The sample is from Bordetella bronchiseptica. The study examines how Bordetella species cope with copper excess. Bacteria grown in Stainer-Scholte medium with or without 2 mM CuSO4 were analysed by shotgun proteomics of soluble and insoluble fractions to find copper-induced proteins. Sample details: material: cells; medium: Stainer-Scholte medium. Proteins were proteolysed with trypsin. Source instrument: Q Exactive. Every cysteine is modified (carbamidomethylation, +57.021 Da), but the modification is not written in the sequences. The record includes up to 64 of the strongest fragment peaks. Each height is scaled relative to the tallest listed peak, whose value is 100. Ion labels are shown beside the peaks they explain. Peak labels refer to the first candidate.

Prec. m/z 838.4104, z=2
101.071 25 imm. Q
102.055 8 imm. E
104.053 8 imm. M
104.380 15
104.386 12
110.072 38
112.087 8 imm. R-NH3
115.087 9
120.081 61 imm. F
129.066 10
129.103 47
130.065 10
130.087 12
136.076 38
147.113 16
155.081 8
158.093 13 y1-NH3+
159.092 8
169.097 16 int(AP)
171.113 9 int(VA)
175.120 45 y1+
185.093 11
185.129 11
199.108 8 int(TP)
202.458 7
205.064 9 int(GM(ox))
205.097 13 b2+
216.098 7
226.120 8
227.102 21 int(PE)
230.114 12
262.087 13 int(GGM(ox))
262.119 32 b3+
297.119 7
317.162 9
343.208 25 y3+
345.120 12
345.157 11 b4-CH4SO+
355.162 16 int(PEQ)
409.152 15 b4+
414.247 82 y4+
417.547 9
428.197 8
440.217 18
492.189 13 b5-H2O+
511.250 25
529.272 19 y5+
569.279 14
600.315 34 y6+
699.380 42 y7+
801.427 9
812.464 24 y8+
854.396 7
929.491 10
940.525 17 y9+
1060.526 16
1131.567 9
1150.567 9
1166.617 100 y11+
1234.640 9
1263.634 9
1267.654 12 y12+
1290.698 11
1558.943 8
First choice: FGGM(ox)TPEQLVADAPAR
Posterior probability: 99%
Other possibilities: none
Modified residues: oxidation on M4 | Theoretical neutral mass: 1674.8036 Da | Explained intensity: 59% | Bond coverage: 12 of 15 | From protein: Cbb3-type cytochrome c oxidase subunit (ccoP, A0ABR4R8R0) | Taxon: Bordetella bronchiseptica | Neutral mass: 1674.806 Da